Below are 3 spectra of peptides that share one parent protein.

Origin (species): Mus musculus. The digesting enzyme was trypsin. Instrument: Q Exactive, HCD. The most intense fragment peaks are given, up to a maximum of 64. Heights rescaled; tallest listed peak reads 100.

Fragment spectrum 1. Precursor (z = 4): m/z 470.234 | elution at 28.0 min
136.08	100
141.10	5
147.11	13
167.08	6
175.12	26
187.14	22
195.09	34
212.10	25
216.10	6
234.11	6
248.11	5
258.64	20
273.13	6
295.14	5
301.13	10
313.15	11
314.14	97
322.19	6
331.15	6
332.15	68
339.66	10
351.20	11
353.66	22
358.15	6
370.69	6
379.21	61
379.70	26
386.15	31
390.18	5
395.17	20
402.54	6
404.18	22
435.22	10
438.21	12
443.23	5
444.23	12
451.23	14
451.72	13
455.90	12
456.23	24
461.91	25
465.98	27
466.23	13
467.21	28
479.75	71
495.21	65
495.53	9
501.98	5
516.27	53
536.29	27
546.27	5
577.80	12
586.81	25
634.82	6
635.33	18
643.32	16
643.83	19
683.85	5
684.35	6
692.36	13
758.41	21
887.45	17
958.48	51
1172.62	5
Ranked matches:
* HGHYPNTIAEK(+114.04)HGFR: 99%
Assigned peaks: 136.08 [immonium Y], 314.14 [b3-H2O+], 479.75 [y7++], 332.15 [b3+], 495.21 [b4+], 379.21 [y3+], 516.27 [y4+], 958.48 [y7+], 195.09 [b2+], 467.21 [a4+], 536.29 [y8++], 465.98 [prec-NH3++++], 379.70 [y5++], 175.12 [y1+], 461.91 [y11+++], 212.10 [int(PN)], 586.81 [y9++], 353.66 [b6++], 404.18 [b7++], 758.41 [y5+], 395.17 [b7-H2O++], 258.64 [y4++], 643.83 [y10++], 635.33 [y10-NH3++], 887.45 [y6+], 466.23 [prec-NH3++++ isotope], 692.36 [y11++], 577.80 [y9-H2O++], 444.23 [y6++], 313.15 [int(PNT)], 435.22 [y6-H2O++], 301.13 [int(HY)], 634.82 [y10-H2O++], 684.35 [y11-NH3++ isotope], 216.10 [int(NT)], 358.15 [int(GHY)], 273.13 [int(HY-CO)], 322.19 [y2+], 683.85 [y11-NH3++], 1172.62 [y9+], 443.23 [int(AEK(+114.04))], 295.14 [int(PNT-H2O)], 248.11 [b4++]

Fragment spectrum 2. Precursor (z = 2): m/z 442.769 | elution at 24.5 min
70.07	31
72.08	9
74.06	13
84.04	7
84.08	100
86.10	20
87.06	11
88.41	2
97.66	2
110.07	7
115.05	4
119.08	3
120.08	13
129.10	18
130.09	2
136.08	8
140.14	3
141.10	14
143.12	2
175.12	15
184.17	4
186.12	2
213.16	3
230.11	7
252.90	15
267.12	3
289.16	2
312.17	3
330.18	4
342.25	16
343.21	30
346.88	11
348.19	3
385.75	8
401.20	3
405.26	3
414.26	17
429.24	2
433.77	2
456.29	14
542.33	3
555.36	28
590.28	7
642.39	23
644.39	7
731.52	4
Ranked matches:
* K(+114.04)SVLPAR: 99%
Assigned peaks: 70.07 [immonium P], 343.21 [y3+], 555.36 [y5+], 642.39 [y6+], 86.10 [immonium L/I], 175.12 [y1+], 456.29 [y4+], 72.08 [immonium V], 330.18 [b2+], 542.33 [b4+], 312.17 [b2-H2O+], 433.77 [prec-H2O++], 429.24 [b3+]

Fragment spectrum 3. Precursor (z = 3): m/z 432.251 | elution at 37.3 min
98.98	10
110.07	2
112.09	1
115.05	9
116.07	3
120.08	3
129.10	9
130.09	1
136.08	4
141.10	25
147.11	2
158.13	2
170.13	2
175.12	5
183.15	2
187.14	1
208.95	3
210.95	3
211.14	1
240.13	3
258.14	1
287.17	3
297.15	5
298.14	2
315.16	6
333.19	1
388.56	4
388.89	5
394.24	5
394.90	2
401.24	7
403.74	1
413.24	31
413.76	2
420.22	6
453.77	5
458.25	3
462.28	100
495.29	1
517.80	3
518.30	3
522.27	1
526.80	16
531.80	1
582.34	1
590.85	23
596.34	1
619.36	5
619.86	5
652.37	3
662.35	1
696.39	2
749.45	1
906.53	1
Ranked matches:
* K(+114.04)EPLVRPWR: 99%
Assigned peaks: 462.28 [y7++], 526.80 [y8++], 453.77 [y7-NH3++], 175.12 [y1+], 458.25 [y3+], 518.30 [y8-H2O++ isotope], 517.80 [y8-H2O++], 183.15 [int(PL-CO)], 413.76 [y6++], 696.39 [y5-NH3+], 906.53 [y7-NH3+], 749.45 [int(PLVRPW)], 596.34 [y4-H2O+], 211.14 [int(PL)], 112.09 [immonium R-NH3]

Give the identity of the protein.
Phosphoinositide 3-kinase adapter protein 1 (Pik3ap1, Q9EQ32).

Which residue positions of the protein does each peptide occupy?
HGHYPNTIAEKHGFR (372-386), KEPLVRPWR (578-586), KSVLPAR (700-706).

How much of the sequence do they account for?
Covered: 31 of 811 residues = 4%.